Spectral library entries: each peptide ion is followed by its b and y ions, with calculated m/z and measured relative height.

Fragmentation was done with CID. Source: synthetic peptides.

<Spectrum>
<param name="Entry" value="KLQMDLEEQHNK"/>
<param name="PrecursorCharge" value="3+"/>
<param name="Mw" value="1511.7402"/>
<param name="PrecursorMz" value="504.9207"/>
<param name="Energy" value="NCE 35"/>
<mz_values>147.113 242.186 261.156 263.640 308.660 328.162 365.202 370.245 392.683 398.215 429.723 449.225 494.244 526.273 572.259 616.312 626.803 636.288 655.316 683.825 692.830 729.396 784.358 858.439 897.442 987.482 1012.469 1115.540 1143.510</mz_values>
<intensity_values>0.020 0.050 0.130 0.020 0.010 0.050 0.020 0.030 0.040 0.110 0.010 0.640 0.190 0.080 0.070 0.370 0.260 0.210 0.240 0.200 1.000 0.200 0.100 0.110 0.020 0.030 0.020 0.030 0.030</intensity_values>
<annotation>"y(1)" "b(2)" "y(2)" "y(4) 2+" "b(5) 2+" "y(5) 2+" "b(6) 2+" "b(3)" "y(6) 2+" "y(3)" "b(7) 2+" "y(7) 2+" "b(8) 2+" "y(4)" "y(9) 2+" "b(5)" "b(10) 2+" "y(10) 2+" "y(5)" "b(11) 2+" "y(11) 2+" "b(6)" "y(6)" "b(7)" "y(7)" "b(8)" "y(8)" "b(9)" "y(9)"</annotation>
</Spectrum>

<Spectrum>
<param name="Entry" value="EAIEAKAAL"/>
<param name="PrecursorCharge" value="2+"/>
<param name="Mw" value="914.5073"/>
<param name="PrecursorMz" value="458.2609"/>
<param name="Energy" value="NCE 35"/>
<mz_values>132.102 201.087 203.139 274.176 301.679 314.171 357.195 358.221 392.714 393.740 402.271 443.214 473.308 514.251 602.351 642.346 713.383 715.435 784.420 786.472</mz_values>
<intensity_values>0.083 0.135 0.115 0.062 0.031 0.229 0.031 0.625 0.031 0.104 0.885 0.135 0.969 0.052 1.000 0.021 0.042 0.240 0.146 0.042</intensity_values>
<annotation>"y(1)" "b(2)" "y(2)" "y(3)" "y(6) 2+" "b(3)" "b(7) 2+" "y(7) 2+" "b(8) 2+" "y(8) 2+" "y(4)" "b(4)" "y(5)" "b(5)" "y(6)" "b(6)" "b(7)" "y(7)" "b(8)" "y(8)"</annotation>
</Spectrum>

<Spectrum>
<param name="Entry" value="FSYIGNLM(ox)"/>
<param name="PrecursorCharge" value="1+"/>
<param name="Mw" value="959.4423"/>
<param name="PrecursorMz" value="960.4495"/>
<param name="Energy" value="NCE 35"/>
<mz_values>279.137 393.180 398.171 450.202 511.255 563.286 568.277 682.320 726.349 795.404 813.381</mz_values>
<intensity_values>0.082 0.143 0.163 0.571 0.102 0.775 0.061 0.510 0.796 1.000 0.061</intensity_values>
<annotation>"y(2)" "y(3)" "b(3)" "y(4)" "b(4)" "y(5)" "b(5)" "b(6)" "y(6)" "b(7)" "y(7)"</annotation>
</Spectrum>

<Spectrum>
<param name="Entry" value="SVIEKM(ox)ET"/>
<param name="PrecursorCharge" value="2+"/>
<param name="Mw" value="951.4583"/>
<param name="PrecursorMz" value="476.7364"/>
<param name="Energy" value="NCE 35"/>
<mz_values>187.108 249.108 279.168 300.192 352.686 383.686 396.144 417.207 429.234 433.220 524.238 557.329 653.281 704.365 766.365 833.407</mz_values>
<intensity_values>0.324 0.056 0.028 0.113 0.028 1.000 0.042 0.648 0.127 0.042 0.141 0.028 0.324 0.070 0.873 0.310</intensity_values>
<annotation>"b(2)" "y(2)" "b(5) 2+" "b(3)" "b(6) 2+" "y(6) 2+" "y(3)" "b(7) 2+" "b(4)" "y(7) 2+" "y(4)" "b(5)" "y(5)" "b(6)" "y(6)" "b(7)"</annotation>
</Spectrum>

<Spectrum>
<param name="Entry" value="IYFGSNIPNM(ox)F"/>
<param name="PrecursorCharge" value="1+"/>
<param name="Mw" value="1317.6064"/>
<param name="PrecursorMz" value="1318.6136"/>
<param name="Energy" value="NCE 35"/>
<mz_values>427.165 524.217 637.301 682.320 751.344 795.404 838.376 892.456 895.398 1006.499 1042.466 1153.535</mz_values>
<intensity_values>0.020 1.000 0.120 0.060 0.020 0.480 0.010 0.010 0.050 0.030 0.130 0.140</intensity_values>
<annotation>"y(3)" "y(4)" "y(5)" "b(6)" "y(6)" "b(7)" "y(7)" "b(8)" "y(8)" "b(9)" "y(9)" "b(10)"</annotation>
</Spectrum>

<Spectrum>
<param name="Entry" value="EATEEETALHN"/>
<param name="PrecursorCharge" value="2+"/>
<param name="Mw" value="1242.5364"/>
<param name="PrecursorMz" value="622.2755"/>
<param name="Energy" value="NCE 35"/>
<mz_values>270.120 302.135 383.204 454.241 471.712 522.236 555.289 556.249 557.754 560.220 684.331 689.262 790.310 813.374 861.347 942.416 974.431 1043.464 1111.490</mz_values>
<intensity_values>0.530 0.030 0.340 0.580 0.110 0.380 0.830 1.000 0.160 0.260 1.000 0.240 0.040 0.860 0.090 0.240 0.180 0.360 0.180</intensity_values>
<annotation>"y(2)" "b(3)" "y(3)" "y(4)" "y(8) 2+" "y(9) 2+" "y(5)" "b(10) 2+" "y(10) 2+" "b(5)" "y(6)" "b(6)" "b(7)" "y(7)" "b(8)" "y(8)" "b(9)" "y(9)" "b(10)"</annotation>
</Spectrum>

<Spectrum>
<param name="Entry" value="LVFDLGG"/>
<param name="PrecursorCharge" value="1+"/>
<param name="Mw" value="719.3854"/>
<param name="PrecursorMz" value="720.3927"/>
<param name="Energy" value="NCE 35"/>
<mz_values>213.160 360.228 361.172 475.255 508.240 588.339 607.309 645.361</mz_values>
<intensity_values>0.040 0.650 0.250 0.110 0.480 1.000 0.040 0.420</intensity_values>
<annotation>"b(2)" "b(3)" "y(4)" "b(4)" "y(5)" "b(5)" "y(6)" "b(6)"</annotation>
</Spectrum>

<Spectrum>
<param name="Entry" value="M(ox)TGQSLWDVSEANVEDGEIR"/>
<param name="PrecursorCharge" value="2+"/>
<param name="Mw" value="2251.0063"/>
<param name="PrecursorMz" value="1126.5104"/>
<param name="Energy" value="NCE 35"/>
<mz_values>434.170 474.267 521.202 566.267 589.294 609.784 634.286 659.318 718.337 809.871 817.405 820.366 866.413 931.448 935.393 973.958 1002.485 1034.461 1052.993 1131.528 1218.560 1250.536 1317.628 1321.573 1432.655 1435.616 1534.684 1618.734 1663.727 1731.818 1778.754 1818.850 1946.909 1964.818</mz_values>
<intensity_values>0.040 0.200 0.040 0.010 0.120 0.020 0.040 0.020 0.430 0.050 0.220 0.110 0.030 0.370 0.160 0.070 0.490 0.340 0.090 0.050 1.000 0.100 0.330 0.100 0.470 0.060 0.110 0.350 0.030 0.070 0.070 0.070 0.010 0.030</intensity_values>
<annotation>"b(4)" "y(4)" "b(5)" "y(10) 2+" "y(5)" "y(11) 2+" "b(6)" "y(12) 2+" "y(6)" "y(14) 2+" "y(7)" "b(7)" "y(15) 2+" "y(8)" "b(8)" "y(17) 2+" "y(9)" "b(9)" "y(19) 2+" "y(10)" "y(11)" "b(11)" "y(12)" "b(12)" "y(13)" "b(13)" "b(14)" "y(14)" "b(15)" "y(15)" "b(16)" "y(16)" "y(17)" "b(18)"</annotation>
</Spectrum>